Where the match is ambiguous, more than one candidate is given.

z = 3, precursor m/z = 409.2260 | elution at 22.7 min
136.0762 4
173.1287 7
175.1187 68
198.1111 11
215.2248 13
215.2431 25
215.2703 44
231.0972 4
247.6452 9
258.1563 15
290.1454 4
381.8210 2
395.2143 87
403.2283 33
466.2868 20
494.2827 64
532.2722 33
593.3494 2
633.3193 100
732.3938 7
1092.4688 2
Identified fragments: 633.3193 y5, 395.2143 b3, 175.1187 y1, 494.2827 b4, 532.2722 y4, 403.2283 y3, 466.2868 a4, 258.1563 b2, 198.1111 b3^2, 247.6452 b4^2, 732.3938 y6, 231.0972 int(TE), 290.1454 y2, 593.3494 b5
Best match: TRHVVTEIDR
ID confidence: 99%
Formula: C51H88N18O17
Precursor error: -1.1 ppm
Intensity explained: 83%
Precursor neutral mass: 1224.656 Da
Order taken from the database: T1-R2

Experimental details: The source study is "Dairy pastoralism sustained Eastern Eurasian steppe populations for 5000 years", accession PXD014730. Conditions of this sample: organism: Homo sapiens (ancient); material: dental calculus; extract: demineralized, SP3 protein extraction. The protease used was trypsin. The mass spectrometer used for acquisition was Q Exactive.